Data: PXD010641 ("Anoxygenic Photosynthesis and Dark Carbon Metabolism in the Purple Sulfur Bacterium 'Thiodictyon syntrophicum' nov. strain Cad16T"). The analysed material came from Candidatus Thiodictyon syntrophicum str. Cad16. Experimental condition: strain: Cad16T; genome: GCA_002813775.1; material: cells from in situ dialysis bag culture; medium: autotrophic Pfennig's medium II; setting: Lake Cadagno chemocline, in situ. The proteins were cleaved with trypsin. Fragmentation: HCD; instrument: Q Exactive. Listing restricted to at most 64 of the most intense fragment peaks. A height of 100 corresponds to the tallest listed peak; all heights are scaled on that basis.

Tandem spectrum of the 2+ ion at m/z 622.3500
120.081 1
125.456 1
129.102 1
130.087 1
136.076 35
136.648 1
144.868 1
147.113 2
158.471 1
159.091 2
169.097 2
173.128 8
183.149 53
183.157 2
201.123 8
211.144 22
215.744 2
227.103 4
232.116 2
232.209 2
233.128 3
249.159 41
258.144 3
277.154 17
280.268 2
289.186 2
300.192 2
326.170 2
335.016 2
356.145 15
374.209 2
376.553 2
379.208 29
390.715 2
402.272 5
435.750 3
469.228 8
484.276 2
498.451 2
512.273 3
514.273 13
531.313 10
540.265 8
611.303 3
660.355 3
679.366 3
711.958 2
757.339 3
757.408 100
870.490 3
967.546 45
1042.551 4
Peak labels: y1 +K 147.113, y3 +AA 289.186, y4 +I 402.272, y5 +E 531.313, y6 +E 660.355, y7 +P 757.408, y7++ 379.208, y8 +I 870.490, y8++ 435.750, y9 +P 967.546, y9++ 484.276, b2 +IY 277.154, b3 +P 374.209, y1-H2O 129.102, y1-NH3 130.087, y2-NH3 201.123, a2 249.159, internal PI-CO 183.149, internal PI 211.144, internal PE 227.103, internal PEE 356.145, internal IPEE 469.228, internal PEEIA 540.265, internal PEEIAA 611.303, internal PIPEEI 679.366, imm(Y) 136.076
Leading candidate: IYPIPEEIAAK (99%)
Molecular formula: C59H94N12O17
Theoretical neutral mass: 1242.6860 Da
Error: -0.4 ppm
Intensity explained: 86%
Bonds covered: 8 of 10
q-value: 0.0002
Source protein: Acetyl-coenzyme A synthetase (acsA, A0A2K8UFN0)
Protein positions: 6-16
Taxon: Candidatus Thiodictyon
Precursor neutral mass: 1242.685 Da